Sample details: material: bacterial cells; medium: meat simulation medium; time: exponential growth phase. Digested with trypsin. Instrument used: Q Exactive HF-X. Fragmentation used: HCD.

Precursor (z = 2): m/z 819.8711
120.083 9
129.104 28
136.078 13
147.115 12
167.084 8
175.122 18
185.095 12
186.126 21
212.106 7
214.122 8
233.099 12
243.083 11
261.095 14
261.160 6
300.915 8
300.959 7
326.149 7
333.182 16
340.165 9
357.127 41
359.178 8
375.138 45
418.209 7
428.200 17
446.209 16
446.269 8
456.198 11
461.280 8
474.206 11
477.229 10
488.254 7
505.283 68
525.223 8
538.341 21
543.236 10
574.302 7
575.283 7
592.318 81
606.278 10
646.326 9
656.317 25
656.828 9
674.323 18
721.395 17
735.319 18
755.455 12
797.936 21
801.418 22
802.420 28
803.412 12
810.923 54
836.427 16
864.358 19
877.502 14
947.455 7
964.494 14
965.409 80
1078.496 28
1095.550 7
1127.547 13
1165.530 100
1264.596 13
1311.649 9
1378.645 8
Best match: EMNVSITEEENGMR - very strong, 99%
Formula: C64H107N19O27S2
Monoisotopic mass: 1637.7025 Da
Error: +15.3 ppm
Share of listed intensity explained: 46%
Measured neutral mass: 1637.728 Da
Order not fixed by the main ion series: E1-M2, N11-M13
Fragment ions:
120.083 9 none
129.104 28 none
136.078 13 none
147.115 12 none
167.084 8 none
175.122 18 y1
185.095 12 none
186.126 21 int(NV-28)
212.106 7 none
214.122 8 int(NV)
233.099 12 a2
243.083 11 b2-18
261.095 14 b2
261.160 6 none
300.915 8 none
300.959 7 none
326.149 7 none
333.182 16 none
340.165 9 none
357.127 41 b3-18
359.178 8 none
375.138 45 b3
418.209 7 none
428.200 17 none
446.209 16 a4
446.269 8 none
456.198 11 b4-18
461.280 8 none
474.206 11 b4
477.229 10 y4
488.254 7 none
505.283 68 none
525.223 8 none
538.341 21 none
543.236 10 b5-18
574.302 7 none
575.283 7 none
592.318 81 none
606.278 10 y5
646.326 9 a6
656.317 25 b6-18
656.828 9 none
674.323 18 b6
721.395 17 none
735.319 18 y6
755.455 12 none
797.936 21 none
801.418 22 none
802.420 28 none
803.412 12 none
810.923 54 none
836.427 16 none
864.358 19 y7
877.502 14 none
947.455 7 none
964.494 14 none
965.409 80 y8
1078.496 28 y9
1095.550 7 none
1127.547 13 none
1165.530 100 y10
1264.596 13 y11
1311.649 9 none
1378.645 8 y12